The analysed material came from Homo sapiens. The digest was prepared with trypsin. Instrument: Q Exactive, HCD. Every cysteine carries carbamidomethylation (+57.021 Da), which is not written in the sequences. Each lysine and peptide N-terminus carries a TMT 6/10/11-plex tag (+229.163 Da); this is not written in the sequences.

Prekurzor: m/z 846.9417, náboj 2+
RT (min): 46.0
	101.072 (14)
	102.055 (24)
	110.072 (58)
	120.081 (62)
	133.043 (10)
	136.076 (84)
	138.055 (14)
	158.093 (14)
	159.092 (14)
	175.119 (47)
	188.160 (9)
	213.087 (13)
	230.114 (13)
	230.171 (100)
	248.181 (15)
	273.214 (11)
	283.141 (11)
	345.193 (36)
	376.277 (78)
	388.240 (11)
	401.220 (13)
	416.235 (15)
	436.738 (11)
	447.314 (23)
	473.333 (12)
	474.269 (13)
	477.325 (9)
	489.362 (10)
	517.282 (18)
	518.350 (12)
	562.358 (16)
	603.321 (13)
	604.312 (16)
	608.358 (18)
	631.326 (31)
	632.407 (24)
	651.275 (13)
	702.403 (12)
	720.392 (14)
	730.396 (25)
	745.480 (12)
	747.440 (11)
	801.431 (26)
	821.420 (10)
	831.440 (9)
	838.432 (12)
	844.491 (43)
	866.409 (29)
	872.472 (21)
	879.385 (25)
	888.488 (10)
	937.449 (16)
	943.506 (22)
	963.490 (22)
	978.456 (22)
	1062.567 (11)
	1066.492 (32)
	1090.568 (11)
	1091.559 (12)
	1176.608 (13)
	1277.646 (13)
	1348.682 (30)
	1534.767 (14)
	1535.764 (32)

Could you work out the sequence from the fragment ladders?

A precursor at m/z 846.9417 with charge 2+ means a neutral mass of 1691.869 Da.

y ladder, read from the C-terminal end, beginning with water plus a proton (19.018):
y1 175.119: +156.101 = R
y(n) 474.269: +299.150 = maybe L/I + W; order not shown
y(n) 603.321: +129.052 = E
y(n) 821.420: +218.099 = maybe A + F; order not shown
y(n) 963.490: +142.070 = perhaps A + A
y(n) 1062.567: +99.077 = V
y(n) 1176.608: +114.041 = N
y(n) 1277.646: +101.038 = T
Remainder from the last y ion to MH+: 415.23 = maybe W, or A + D, or E + G, after taking off the terminal +229.16; order not shown

b series, read from the N-terminus, starting from a proton (1.007):
b1 345.193: +344.186 = D with the terminal +229.16
b2 416.235: +71.042 = A
b3 517.282: +101.047 = T
b4 631.326: +114.044 = N
b5 730.396: +99.070 = V
b6 801.431: +71.035 = A
b7 872.472: +71.041 = A
b8 943.506: +71.034 = A
b9 1090.568: +147.062 = F

Putting the steps together: DATNVAAAFE(299.150 Da)R. This is not a full sequence.

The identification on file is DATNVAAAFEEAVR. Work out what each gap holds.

EAV weighs 299.148, for the gap of 299.150.
Calculated mass 1691.868 Da; observed 1691.869 Da.

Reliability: 99%
Ion assignments: 230.171 [whole tag] | 120.081 [immonium F] | 175.119 [y1] | 345.193 [b1] | 631.326 [b4] | 1348.682 [b11] | 801.431 [b6] | 730.396 [b5] | 102.055 [immonium E] | 943.506 [b8] | 963.490 [y9] | 872.472 [b7] | 517.282 [b3] | 416.235 [b2] | 158.093 [y1-NH3] | 1277.646 [y12] | 603.321 [y5] | 1176.608 [y11] | 474.269 [y4] | 838.432 [parent-NH3 2+] | 702.403 [a5] | 388.240 [a2] | 1062.567 [y10] | 1090.568 [b9] | 821.420 [y7]